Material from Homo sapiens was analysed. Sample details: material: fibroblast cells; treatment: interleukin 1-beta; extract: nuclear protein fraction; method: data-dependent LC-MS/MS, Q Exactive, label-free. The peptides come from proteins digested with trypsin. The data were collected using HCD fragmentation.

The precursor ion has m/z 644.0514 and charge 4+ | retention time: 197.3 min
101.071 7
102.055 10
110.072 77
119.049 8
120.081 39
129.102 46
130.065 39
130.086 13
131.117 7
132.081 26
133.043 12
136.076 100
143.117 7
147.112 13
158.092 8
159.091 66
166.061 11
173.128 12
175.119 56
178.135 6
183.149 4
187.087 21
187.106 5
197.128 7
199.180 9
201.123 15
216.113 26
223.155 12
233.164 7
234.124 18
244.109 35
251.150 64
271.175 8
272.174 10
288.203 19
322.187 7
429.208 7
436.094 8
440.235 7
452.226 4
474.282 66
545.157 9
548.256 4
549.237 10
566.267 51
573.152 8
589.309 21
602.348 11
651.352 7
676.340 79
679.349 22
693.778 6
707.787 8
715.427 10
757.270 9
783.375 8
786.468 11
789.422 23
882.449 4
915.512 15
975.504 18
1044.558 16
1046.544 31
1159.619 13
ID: LHSNNLYC[+57.0215]DC[+57.0215]HLAWLSDWLR (99%)
Modified residues: carbamidomethylation on C8 and carbamidomethylation on C10
Formula: C114H165N33O32S2
Monoisotopic mass: 2572.1740 Da
Intensity explained: 64%
Bond coverage: 13 of 19
Organism: Homo sapiens
Stretches of unproven order: L1-H2, S3-N4, Y7-H11
Ion assignments:
175.119	y1
288.203	y2
474.282	y3
589.309	y4
676.340	y5
789.422	y6
975.504	y7
1046.544	y8
1159.619	y9
251.150	b2
452.226	b4
566.267	b5
679.349	b6
707.787	b11^2+
158.092	y1-NH3
271.175	y2-NH3
548.256	b5-H2O
549.237	b5-NH3
223.155	a2
651.352	a6
173.128	internal LS-CO
201.123	internal LS
322.187	internal HLA
429.208	internal SNNL
436.094	internal C[+57.0215]DC[+57.0215]
573.152	internal C[+57.0215]DC[+57.0215]H
110.072	H immonium
133.043	C(cam) immonium
136.076	Y immonium
159.091	W immonium